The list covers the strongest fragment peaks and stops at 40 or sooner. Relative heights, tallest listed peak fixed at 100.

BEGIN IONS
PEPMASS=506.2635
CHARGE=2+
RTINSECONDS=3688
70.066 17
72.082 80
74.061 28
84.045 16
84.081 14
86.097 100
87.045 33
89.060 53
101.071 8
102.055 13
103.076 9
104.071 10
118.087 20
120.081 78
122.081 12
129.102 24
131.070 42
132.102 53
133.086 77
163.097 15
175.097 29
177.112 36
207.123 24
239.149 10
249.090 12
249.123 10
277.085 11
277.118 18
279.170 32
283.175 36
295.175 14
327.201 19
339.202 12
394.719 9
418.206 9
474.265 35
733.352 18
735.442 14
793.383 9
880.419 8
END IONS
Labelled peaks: y(1) = 132.102, y(2) = 279.170, y(6) = 735.442, b(2) = 277.085, b(6) = 733.352, b(7) = 880.419, a(2) = 249.090, p-64^2 = 474.265, Imm-V = 72.082, Imm-T = 74.061, Imm-E-18 = 84.045, Imm-K-17 = 84.081, Imm-L/I = 86.097, Imm-Q = 101.071, Imm-E = 102.055, Imm-F = 120.081
Leading candidate: M[Oxidation]ETKVQFL
Certainty: strong
Formula: C45H74N10O14S
Calculated monoisotopic mass: 1010.5107 Da
Matched intensity: 49%
Order not fixed by the main ion series: M1-E2, T3-Q6

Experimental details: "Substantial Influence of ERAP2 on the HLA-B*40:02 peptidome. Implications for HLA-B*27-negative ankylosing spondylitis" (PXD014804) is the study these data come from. The specimen is from Homo sapiens. Experimental condition: strain: HMy2.C1R transfected with HLA-B*40:02; material: B lymphoblastoid cells; extract: HLA class I-bound peptides (W6/32 immunoaffinity, acid elution). The peptides were not produced by a protease digestion step. Precursors were fragmented using HCD; instrument: Q Exactive.